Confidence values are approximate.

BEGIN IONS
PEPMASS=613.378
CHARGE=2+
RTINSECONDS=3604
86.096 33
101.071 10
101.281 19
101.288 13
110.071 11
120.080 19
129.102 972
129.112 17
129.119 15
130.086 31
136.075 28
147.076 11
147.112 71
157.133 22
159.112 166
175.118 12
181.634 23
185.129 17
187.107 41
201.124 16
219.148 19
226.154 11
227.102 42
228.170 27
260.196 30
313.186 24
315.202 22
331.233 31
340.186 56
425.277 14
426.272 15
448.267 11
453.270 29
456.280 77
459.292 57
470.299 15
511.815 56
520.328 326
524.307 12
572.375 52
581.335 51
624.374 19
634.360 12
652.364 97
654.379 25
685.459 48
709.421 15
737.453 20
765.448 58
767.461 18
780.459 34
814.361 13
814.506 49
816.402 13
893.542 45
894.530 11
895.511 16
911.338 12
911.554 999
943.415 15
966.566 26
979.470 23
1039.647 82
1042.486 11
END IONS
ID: SVKPELLQALK (99%)
Molecular formula: C56H100N14O16; Bond coverage: 9 of 10; Cleavage: one end was not made by the enzyme; Residues the ladder does not order: S1-V2
Assigned peaks:
147.112  y1
260.196  y2
331.233  y3
459.292  y4
572.375  y5
685.459  y6
814.506  y7
911.554  y8
456.280  y8^2+
1039.647  y9
520.328  y9^2+
187.107  b2
315.202  b3
654.379  b6
767.461  b7
448.267  b8^2+
966.566  b9
129.102  y1-18
130.086  y1-17
893.542  y8-18
894.530  y8-17
511.815  y9-17^2+
159.112  a2
157.133  int AL-28
185.129  int AL
226.154  int KP
227.102  int PE
228.170  int VK
313.186  int LQA
340.186  int PEL
426.272  int LLQA
453.270  int PELL
652.364  int PELLQA
86.096  L/I immonium
101.071  Q immonium

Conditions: Taxon: Arabidopsis thaliana. Experimental condition: genotype: DCS3 overexpression (HA tag); treatment: immunoprecipitation bait DCS3 (HA tag). The proteins underwent trypsin digestion. Recorded with HCD fragmentation (instrument: Orbitrap Fusion).